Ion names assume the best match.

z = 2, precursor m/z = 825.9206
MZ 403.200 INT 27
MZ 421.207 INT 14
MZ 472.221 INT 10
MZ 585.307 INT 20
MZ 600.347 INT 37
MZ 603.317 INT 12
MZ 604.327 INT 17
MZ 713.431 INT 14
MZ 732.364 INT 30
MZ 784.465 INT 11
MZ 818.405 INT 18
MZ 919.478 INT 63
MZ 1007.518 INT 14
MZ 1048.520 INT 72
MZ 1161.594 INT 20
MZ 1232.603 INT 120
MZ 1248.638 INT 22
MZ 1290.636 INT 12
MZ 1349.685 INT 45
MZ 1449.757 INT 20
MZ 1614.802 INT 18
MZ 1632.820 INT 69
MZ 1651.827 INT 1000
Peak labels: 604.33: y4 | 919.48: y7 | 1048.52: y8 | 1161.59: y9 | 1248.64: y10 | 1349.69: y11 | 403.20: b4 | 603.32: b6 | 732.36: b7 | 472.22: b5-18 | 585.31: b6-18
Likeliest peptide: AMVTSLEDSLNK[hydroxyisobutyryl]EK, uncertain

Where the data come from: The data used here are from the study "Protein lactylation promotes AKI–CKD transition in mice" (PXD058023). The sample was prepared from Mus musculus. Sample details: material: kidney. The protease here was trypsin. Recorded on timsTOF Pro. Processing: isotope clusters collapsed and converted to charge 1; other peaks left as measured.